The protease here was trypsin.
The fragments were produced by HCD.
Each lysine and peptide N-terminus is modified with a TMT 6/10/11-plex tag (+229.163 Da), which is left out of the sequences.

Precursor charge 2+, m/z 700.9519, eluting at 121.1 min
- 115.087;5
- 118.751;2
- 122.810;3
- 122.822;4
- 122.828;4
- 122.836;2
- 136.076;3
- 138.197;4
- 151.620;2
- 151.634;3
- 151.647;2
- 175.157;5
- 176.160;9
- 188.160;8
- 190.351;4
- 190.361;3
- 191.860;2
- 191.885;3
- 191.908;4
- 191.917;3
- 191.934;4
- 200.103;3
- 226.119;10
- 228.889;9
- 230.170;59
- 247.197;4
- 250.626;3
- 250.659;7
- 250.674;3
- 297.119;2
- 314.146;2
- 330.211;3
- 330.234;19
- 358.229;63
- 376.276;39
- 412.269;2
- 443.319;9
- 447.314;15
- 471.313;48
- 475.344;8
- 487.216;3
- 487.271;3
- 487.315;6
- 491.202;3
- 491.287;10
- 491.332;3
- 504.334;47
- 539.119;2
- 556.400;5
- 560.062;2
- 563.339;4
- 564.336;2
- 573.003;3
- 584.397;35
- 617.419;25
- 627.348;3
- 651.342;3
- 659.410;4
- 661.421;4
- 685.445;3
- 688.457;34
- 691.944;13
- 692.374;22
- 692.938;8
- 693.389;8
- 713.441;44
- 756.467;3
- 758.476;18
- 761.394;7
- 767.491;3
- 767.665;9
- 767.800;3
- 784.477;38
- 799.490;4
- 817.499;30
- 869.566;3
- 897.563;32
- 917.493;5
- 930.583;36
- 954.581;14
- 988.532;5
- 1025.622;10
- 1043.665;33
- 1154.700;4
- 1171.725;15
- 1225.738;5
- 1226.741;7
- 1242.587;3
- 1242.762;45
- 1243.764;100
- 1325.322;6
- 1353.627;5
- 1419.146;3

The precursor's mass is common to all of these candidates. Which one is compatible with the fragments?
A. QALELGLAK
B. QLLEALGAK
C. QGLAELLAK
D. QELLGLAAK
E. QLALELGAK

Answer: B
Count the b and y ions that match: 8 for A, 16 for B, 6 for C, 9 for D and 12 for E.

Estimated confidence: 99%
Assigned peaks: 230.170 whole tag | 330.234 a1 | 358.229 b1 | 376.276 y1 | 443.319 a2 | 447.314 y2 | 471.313 b2 | 504.334 y3 | 556.400 a3 | 584.397 b3 | 617.419 y4 | 685.445 a4 | 688.457 y5 | 691.944 parent-H2O(2+) | 713.441 b4 | 784.477 b5 | 799.490 y6-H2O | 817.499 y6 | 869.566 a6 | 897.563 b6 | 930.583 y7 | 954.581 b7 | 1025.622 b8 | 1043.665 y8
Probable co-eluting peptide: VYAEPQAQNIPWVK, 3+, precursor 701.07. Ions: 475.344 y2 | 563.339 b3 | 661.421 y3 | 758.476 y4 | 917.493 b6 | 988.532 b7